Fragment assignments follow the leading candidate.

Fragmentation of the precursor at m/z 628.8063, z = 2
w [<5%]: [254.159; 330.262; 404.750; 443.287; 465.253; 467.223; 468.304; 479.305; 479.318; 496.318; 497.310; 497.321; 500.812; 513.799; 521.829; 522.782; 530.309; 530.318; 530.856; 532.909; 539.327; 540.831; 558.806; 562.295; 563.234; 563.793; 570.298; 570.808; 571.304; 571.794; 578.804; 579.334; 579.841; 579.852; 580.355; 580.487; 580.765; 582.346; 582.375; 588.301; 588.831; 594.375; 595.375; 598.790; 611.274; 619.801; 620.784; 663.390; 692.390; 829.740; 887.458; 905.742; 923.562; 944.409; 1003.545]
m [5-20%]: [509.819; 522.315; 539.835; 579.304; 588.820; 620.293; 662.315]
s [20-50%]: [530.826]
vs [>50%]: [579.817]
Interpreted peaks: 497.32 is y4; 944.41 is y7; 254.16 is y2-H2O; 662.32 is b5-H3PO4; 887.46 is b7-H3PO4; 579.82 is prec-H3PO4²⁺; 619.80 is prec-H2O²⁺; 620.29 is prec-NH3²⁺
Leading candidate: RRS[Phospho]LS[Phospho]PKPR - 0.90
PTMs: phosphorylation on S3 and phosphorylation on S5
Monoisotopic mass: 1255.5952 Da
Mass error: +2.3 ppm
Matched intensity: 44%
From protein: Serine/threonine-protein kinase PRP4 homolog (PRP4K, Q13523)
Residues: 352-360
Taxon: Homo sapiens

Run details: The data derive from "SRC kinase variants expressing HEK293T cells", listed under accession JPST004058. Source organism: Homo sapiens. Experimental condition: strain: HEK293T; material: cell lysate; extract: TiO2 phosphopeptide enrichment; genotype: GFP only (control). Digest: trypsin.